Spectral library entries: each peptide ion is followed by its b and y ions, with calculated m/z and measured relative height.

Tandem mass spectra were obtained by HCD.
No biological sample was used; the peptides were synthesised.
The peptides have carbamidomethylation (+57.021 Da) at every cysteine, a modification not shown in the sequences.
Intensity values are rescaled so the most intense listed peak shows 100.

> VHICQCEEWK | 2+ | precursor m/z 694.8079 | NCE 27
	picco 147.113 int. 14.0 y1
	picco 237.135 int. 100.0 b2
	picco 333.192 int. 29.0 y2
	picco 350.219 int. 40.0 b3
	picco 462.235 int. 6.0 y3
	picco 510.249 int. 3.0 b4
	picco 576.744 int. 2.0 y8^2+
	picco 591.277 int. 3.0 y4
	picco 638.308 int. 3.0 b5
	picco 645.274 int. 83.0 y9^2+
	picco 751.308 int. 6.0 y5
	picco 798.339 int. 3.0 b6
	picco 879.367 int. 7.0 y6
	picco 927.381 int. 8.0 b7
	picco 1039.397 int. 59.0 y7
	picco 1056.424 int. 29.0 b8
	picco 1152.481 int. 99.0 y8
	picco 1242.503 int. 6.0 b9

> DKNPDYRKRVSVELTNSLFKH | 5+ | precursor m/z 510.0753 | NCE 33
	picco 156.077 int. 100.0 y1
	picco 216.124 int. 3.0 y3^2+
	picco 244.129 int. 18.0 b2
	picco 272.666 int. 5.0 y4^2+
	picco 284.172 int. 9.0 y2
	picco 316.182 int. 9.0 y5^2+
	picco 358.172 int. 13.0 b3
	picco 373.203 int. 4.0 y6^2+
	picco 423.727 int. 2.0 y7^2+
	picco 431.240 int. 23.0 y3
	picco 455.225 int. 2.0 b4
	picco 480.269 int. 2.0 y8^2+
	picco 486.932 int. 1.0 b12^3+
	picco 529.946 int. 12.0 b13^3+
	picco 544.324 int. 8.0 y4
	picco 567.641 int. 5.0 b14^3+
	picco 570.252 int. 12.0 b5
	picco 601.323 int. 4.0 b15^3+
	picco 631.356 int. 7.0 y5
	picco 639.338 int. 2.0 b16^3+
	picco 729.894 int. 3.0 b12^2+
	picco 730.399 int. 2.0 y18^3+
	picco 745.399 int. 3.0 y6
	picco 794.416 int. 9.0 b13^2+
	picco 850.958 int. 5.0 b14^2+
	picco 901.481 int. 2.0 b15^2+
	picco 958.503 int. 2.0 b16^2+

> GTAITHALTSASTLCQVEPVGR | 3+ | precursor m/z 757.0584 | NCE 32
	picco 159.076 int. 5.0 b2
	picco 175.119 int. 20.0 y1
	picco 232.140 int. 21.0 y2
	picco 428.262 int. 98.0 y4
	picco 472.735 int. 8.0 y8^2+
	picco 512.775 int. 7.0 b11^2+
	picco 557.304 int. 72.0 y5
	picco 579.800 int. 3.0 y10^2+
	picco 581.304 int. 5.0 b6
	picco 652.341 int. 13.0 b7
	picco 656.373 int. 59.0 y6
	picco 765.425 int. 26.0 b8
	picco 784.431 int. 46.0 y7
	picco 866.473 int. 18.0 b9
	picco 944.462 int. 100.0 y8
	picco 953.505 int. 12.0 b10
	picco 1024.542 int. 15.0 b11
	picco 1057.546 int. 17.0 y9
	picco 1111.574 int. 10.0 b12
	picco 1158.594 int. 11.0 y10
	picco 1212.622 int. 9.0 b13
	picco 1245.626 int. 3.0 y11
	picco 1325.706 int. 8.0 b14
	picco 1485.737 int. 3.0 b15

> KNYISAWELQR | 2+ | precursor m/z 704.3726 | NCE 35
	picco 175.119 int. 19.0 y1
	picco 243.145 int. 14.0 b2
	picco 303.178 int. 5.0 y2
	picco 406.208 int. 13.0 b3
	picco 416.262 int. 16.0 y3
	picco 519.293 int. 5.0 b4
	picco 545.304 int. 10.0 y4
	picco 677.362 int. 2.0 b6
	picco 731.383 int. 20.0 y5
	picco 802.421 int. 22.0 y6
	picco 889.453 int. 100.0 y7
	picco 992.484 int. 1.0 b8
	picco 1002.537 int. 43.0 y8
	picco 1165.600 int. 43.0 y9
	picco 1279.643 int. 32.0 y10

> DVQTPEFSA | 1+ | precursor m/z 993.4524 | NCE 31
	picco 177.087 int. 7.0 y2
	picco 215.103 int. 17.0 b2
	picco 324.155 int. 26.0 y3
	picco 343.161 int. 35.0 b3
	picco 444.209 int. 25.0 b4
	picco 453.198 int. 3.0 y4
	picco 550.251 int. 100.0 y5
	picco 651.298 int. 18.0 y6
	picco 670.304 int. 4.0 b6
	picco 817.373 int. 2.0 b7

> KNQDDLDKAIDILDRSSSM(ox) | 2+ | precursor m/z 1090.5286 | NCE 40
	picco 166.053 int. 85.3 y1
	picco 243.145 int. 82.3 b2
	picco 253.085 int. 50.0 y2
	picco 340.117 int. 20.6 y3
	picco 371.204 int. 55.9 b3
	picco 486.231 int. 94.1 b4
	picco 583.250 int. 88.2 y5
	picco 601.258 int. 100.0 b5
	picco 714.342 int. 35.3 b6
	picco 811.361 int. 44.1 y7
	picco 829.369 int. 73.5 b7
	picco 924.445 int. 50.0 y8
	picco 957.464 int. 35.3 b8
	picco 1028.501 int. 26.5 b9
	picco 1039.472 int. 50.0 y9
	picco 1141.585 int. 17.6 b10
	picco 1152.557 int. 35.3 y10
	picco 1223.594 int. 41.2 y11
	picco 1256.612 int. 26.5 b11

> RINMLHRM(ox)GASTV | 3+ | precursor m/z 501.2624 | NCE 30
	picco 110.071 int. 11.1 imm H
	picco 118.086 int. 66.7 y1
	picco 219.134 int. 47.2 y2
	picco 383.213 int. 8.3 b6^2+
	picco 437.714 int. 8.3 y8^2+
	picco 461.264 int. 13.9 b7^2+
	picco 515.276 int. 27.8 b4
	picco 563.292 int. 11.1 b9^2+
	picco 598.811 int. 63.9 b10^2+
	picco 642.327 int. 100.0 b11^2+
	picco 692.850 int. 83.3 b12^2+
	picco 737.361 int. 8.3 y7
	picco 874.420 int. 11.1 y8

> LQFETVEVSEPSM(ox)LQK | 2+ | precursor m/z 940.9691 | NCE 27
	picco 147.113 int. 5.0 y1
	picco 242.150 int. 82.0 b2
	picco 275.171 int. 6.0 y2
	picco 388.255 int. 8.0 y3
	picco 389.218 int. 23.0 b3
	picco 518.261 int. 16.0 b4
	picco 535.291 int. 4.0 y4
	picco 619.309 int. 10.0 b5
	picco 622.323 int. 3.0 y5
	picco 682.342 int. 3.0 y12^2+
	picco 718.377 int. 13.0 b6
	picco 719.376 int. 100.0 y6
	picco 820.398 int. 2.0 y14^2+
	picco 847.420 int. 13.0 b7
	picco 848.418 int. 28.0 y7
	picco 935.450 int. 94.0 y8
	picco 946.488 int. 10.0 b8
	picco 1033.520 int. 2.0 b9
	picco 1034.519 int. 45.0 y9
	picco 1162.563 int. 1.0 b10
	picco 1163.561 int. 75.0 y10
	picco 1262.630 int. 25.0 y11
	picco 1346.647 int. 2.0 b12
	picco 1363.677 int. 27.0 y12
	picco 1492.720 int. 10.0 y13
	picco 1639.788 int. 15.0 y14

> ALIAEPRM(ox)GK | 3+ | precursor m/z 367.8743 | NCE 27
	picco 147.113 int. 2.0 y1
	picco 185.128 int. 66.0 b2
	picco 204.134 int. 1.0 y2
	picco 298.213 int. 4.0 b3
	picco 302.665 int. 44.0 y5^2+
	picco 351.170 int. 2.0 y3
	picco 367.187 int. 13.0 y6^2+
	picco 402.705 int. 79.0 y7^2+
	picco 459.247 int. 100.0 y8^2+
	picco 507.271 int. 1.0 y4
	picco 515.789 int. 8.0 y9^2+
	picco 604.324 int. 65.0 y5
	picco 733.366 int. 23.0 y6
	picco 804.403 int. 37.0 y7

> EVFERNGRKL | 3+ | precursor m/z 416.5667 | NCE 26
	picco 132.102 int. 2.0 y1
	picco 229.118 int. 2.0 b2
	picco 372.235 int. 12.0 y6^2+
	picco 436.757 int. 23.0 y7^2+
	picco 494.752 int. 3.0 b8^2+
	picco 510.291 int. 100.0 y8^2+
	picco 558.799 int. 17.0 b9^2+
	picco 559.825 int. 10.0 y9^2+
	picco 587.362 int. 2.0 y5

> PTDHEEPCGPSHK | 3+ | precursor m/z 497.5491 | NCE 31
	picco 147.113 int. 18.0 y1
	picco 199.108 int. 7.0 b2
	picco 226.100 int. 10.0 b4^2+
	picco 234.632 int. 5.0 y4^2+
	picco 263.143 int. 10.0 y5^2+
	picco 284.172 int. 16.0 y2
	picco 290.622 int. 46.0 b5^2+
	picco 314.135 int. 7.0 b3
	picco 343.158 int. 4.0 y6^2+
	picco 355.143 int. 88.0 b6^2+
	picco 371.204 int. 6.0 y3
	picco 391.684 int. 100.0 y7^2+
	picco 403.669 int. 41.0 b7^2+
	picco 451.194 int. 29.0 b4
	picco 468.257 int. 26.0 y4
	picco 483.685 int. 8.0 b8^2+
	picco 512.195 int. 6.0 b9^2+
	picco 525.278 int. 82.0 y5
	picco 580.236 int. 37.0 b5
	picco 589.256 int. 21.0 y10^2+
	picco 646.770 int. 16.0 y11^2+
	picco 672.767 int. 7.0 b12^2+
	picco 685.309 int. 41.0 y6
	picco 697.294 int. 44.0 y12^2+
	picco 709.279 int. 82.0 b6
	picco 782.361 int. 95.0 y7
	picco 806.332 int. 4.0 b7
	picco 911.404 int. 8.0 y8
	picco 966.362 int. 3.0 b8
	picco 1023.384 int. 4.0 b9
	picco 1040.447 int. 8.0 y9
	picco 1207.468 int. 2.0 b11

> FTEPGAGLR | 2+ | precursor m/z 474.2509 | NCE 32
	picco 175.119 int. 5.0 y1
	picco 249.123 int. 9.0 b2
	picco 285.672 int. 20.0 y6^2+
	picco 345.224 int. 8.0 y3
	picco 416.262 int. 2.0 y4
	picco 473.283 int. 16.0 y5
	picco 570.336 int. 100.0 y6
	picco 699.378 int. 25.0 y7
	picco 800.426 int. 10.0 y8

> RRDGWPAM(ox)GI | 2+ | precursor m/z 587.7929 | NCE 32
	picco 132.102 int. 13.5 y1
	picco 189.123 int. 24.0 y2
	picco 313.210 int. 12.5 b2
	picco 336.159 int. 33.3 y3
	picco 384.699 int. 19.8 b6^2+
	picco 407.196 int. 9.4 y4
	picco 420.217 int. 41.7 b7^2+
	picco 428.236 int. 55.2 b3
	picco 485.258 int. 13.5 b4
	picco 493.735 int. 27.1 b8^2+
	picco 504.249 int. 100.0 y5
	picco 522.246 int. 22.9 b9^2+
	picco 671.337 int. 20.8 b5

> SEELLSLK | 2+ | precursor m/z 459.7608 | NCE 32
	picco 147.113 int. 66.0 y1
	picco 217.082 int. 85.0 b2
	picco 260.197 int. 36.0 y2
	picco 346.124 int. 26.0 b3
	picco 347.229 int. 73.0 y3
	picco 460.313 int. 67.0 y4
	picco 573.397 int. 38.0 y5
	picco 702.440 int. 100.0 y6
	picco 831.482 int. 12.0 y7